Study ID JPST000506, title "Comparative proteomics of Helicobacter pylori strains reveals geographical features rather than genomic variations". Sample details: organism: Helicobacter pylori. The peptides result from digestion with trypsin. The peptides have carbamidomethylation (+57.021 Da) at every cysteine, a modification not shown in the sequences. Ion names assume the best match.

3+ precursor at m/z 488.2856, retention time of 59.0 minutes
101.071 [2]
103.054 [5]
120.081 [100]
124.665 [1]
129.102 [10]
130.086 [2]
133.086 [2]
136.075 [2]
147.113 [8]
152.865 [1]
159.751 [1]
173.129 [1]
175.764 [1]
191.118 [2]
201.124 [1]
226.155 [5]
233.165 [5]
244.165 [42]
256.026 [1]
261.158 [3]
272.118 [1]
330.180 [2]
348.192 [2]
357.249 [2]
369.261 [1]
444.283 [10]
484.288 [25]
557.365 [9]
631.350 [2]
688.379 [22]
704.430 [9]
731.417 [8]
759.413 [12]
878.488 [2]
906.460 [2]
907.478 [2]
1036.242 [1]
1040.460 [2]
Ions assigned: 147.113 (y1 +K), 244.165 (y2 +P), 357.249 (y3 +L), 444.283 (y4 +S), 557.365 (y5 +L), 704.430 (y6 +F), 369.261 (b3 +RIV), 484.288 (b4 +D), 631.350 (b5 +F), 688.379 (b6 +G), 759.413 (b7 +A), 129.102 (y1-H2O), 130.086 (y1-NH3), 226.155 (y2-H2O), 731.417 (a7), 173.129 (internal-LS-CO), 201.124 (internal-LS), 233.165 (internal-FL-CO), 261.158 (internal-FL), 330.180 (internal-FLS-H2O), 348.192 (internal-FLS), 120.081 (imm. F)
Suggested sequence: RIVDFGAFLSLPK
Estimated confidence: confident
Elemental formula: C70H111N17O17; Monoisotopic mass: 1461.8344 Da; Mass error: +0.4 ppm; Cleavages seen: 10 of 12; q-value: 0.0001; Protein: Polyribonucleotide nucleotidyltransferase (pnp, O25812); Neutral mass: 1461.835 Da; Order not fixed by the main ion series: R1-V3